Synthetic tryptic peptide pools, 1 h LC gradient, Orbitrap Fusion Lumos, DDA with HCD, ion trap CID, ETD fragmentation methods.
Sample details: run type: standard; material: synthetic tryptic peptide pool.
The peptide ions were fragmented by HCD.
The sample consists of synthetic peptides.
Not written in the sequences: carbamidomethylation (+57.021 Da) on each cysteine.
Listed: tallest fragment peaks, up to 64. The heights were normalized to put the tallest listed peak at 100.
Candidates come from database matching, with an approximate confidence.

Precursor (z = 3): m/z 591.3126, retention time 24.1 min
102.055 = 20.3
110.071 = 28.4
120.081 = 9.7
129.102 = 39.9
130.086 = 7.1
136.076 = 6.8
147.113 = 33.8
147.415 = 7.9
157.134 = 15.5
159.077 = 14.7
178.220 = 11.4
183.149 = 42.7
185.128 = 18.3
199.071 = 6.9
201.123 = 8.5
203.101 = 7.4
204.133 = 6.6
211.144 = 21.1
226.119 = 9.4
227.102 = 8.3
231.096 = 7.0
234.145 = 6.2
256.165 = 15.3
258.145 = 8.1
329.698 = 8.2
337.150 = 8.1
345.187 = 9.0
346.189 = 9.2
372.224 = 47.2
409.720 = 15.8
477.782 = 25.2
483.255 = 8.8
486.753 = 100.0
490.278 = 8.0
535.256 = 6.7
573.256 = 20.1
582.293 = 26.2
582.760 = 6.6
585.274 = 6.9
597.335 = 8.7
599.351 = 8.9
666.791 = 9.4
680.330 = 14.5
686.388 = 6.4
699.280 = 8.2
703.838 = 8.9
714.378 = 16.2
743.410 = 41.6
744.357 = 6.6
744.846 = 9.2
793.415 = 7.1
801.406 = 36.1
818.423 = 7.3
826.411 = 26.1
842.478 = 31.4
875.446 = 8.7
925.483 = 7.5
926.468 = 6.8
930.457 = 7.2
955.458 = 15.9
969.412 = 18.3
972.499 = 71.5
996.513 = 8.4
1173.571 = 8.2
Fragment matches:
372.224,y3
743.410,b7
129.102,y1-18
801.406,y7
147.113,y1
842.478,b8
102.055,imm E
714.378,y6
599.351,y5
483.255,y4-17
1173.571,b11
258.145,y2-17
203.101,a2
930.457,y8
130.086,y1-17
231.096,b2
535.256,y10-17(2+)
686.388,b6
Rank 1: TEVRSLGVESDVQPQK
Probability: 0.99
Modifications: none
Elemental formula: C74H126N22O28
Mass error: +2.7 ppm
Share of listed intensity explained: 32%
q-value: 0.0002
Precursor neutral mass: 1770.916 Da
Order not shown by the fragments: T1-E2, V3-L6, V12-Q13, P14-Q15